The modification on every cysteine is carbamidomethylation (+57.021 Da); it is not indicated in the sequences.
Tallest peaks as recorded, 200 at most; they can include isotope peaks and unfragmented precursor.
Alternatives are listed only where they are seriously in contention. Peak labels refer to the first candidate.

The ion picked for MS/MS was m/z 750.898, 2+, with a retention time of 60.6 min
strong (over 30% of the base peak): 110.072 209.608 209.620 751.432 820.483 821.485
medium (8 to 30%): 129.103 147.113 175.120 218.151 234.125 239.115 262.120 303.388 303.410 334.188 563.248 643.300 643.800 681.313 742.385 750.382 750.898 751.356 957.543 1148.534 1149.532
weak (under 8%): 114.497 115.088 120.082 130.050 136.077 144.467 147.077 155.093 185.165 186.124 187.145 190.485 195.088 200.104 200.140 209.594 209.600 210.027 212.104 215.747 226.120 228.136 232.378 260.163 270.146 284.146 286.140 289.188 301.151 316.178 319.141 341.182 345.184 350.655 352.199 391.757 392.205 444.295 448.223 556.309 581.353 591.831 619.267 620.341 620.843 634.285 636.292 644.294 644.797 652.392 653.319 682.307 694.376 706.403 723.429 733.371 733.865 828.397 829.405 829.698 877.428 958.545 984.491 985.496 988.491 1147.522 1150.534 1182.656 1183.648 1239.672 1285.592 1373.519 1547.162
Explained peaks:
  175.120 y1
  444.295 y4
  581.353 y5
  652.392 y6
  723.429 y7
  820.483 y8
  957.543 y9
  1182.656 y11
  591.831 y11 2+
  1239.672 y12
  620.341 y12 2+
  262.120 b2
  319.141 b3
  681.313 b6
  706.403 y7-NH3
  234.125 a2
  653.319 a6
  742.385 precursor-NH3 2+
  750.898 precursor 2+
  110.072 Imm-H
  120.082 Imm-F
  620.843 y12 2+ M+1
  821.485 y8 M+1
  958.545 y9 M+1
Top candidate: NFGPQHPAAHGVLR
Confidence in the match: 0.99
Calculated monoisotopic mass: 1499.7746 Da
Matched intensity: 35%
Bond coverage: 9 of 13
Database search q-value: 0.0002
From protein: Complex I-49kD (ND-49, Q9V4E0)
Protein's organism: Drosophila melanogaster
Neutral mass: 1499.781 Da
Order taken from the database: N1-F2, P4-Q5, G11-L13

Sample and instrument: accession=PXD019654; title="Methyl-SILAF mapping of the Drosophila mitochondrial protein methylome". Species: Drosophila melanogaster. The proteins underwent trypsin digestion. Fragmentation | HCD.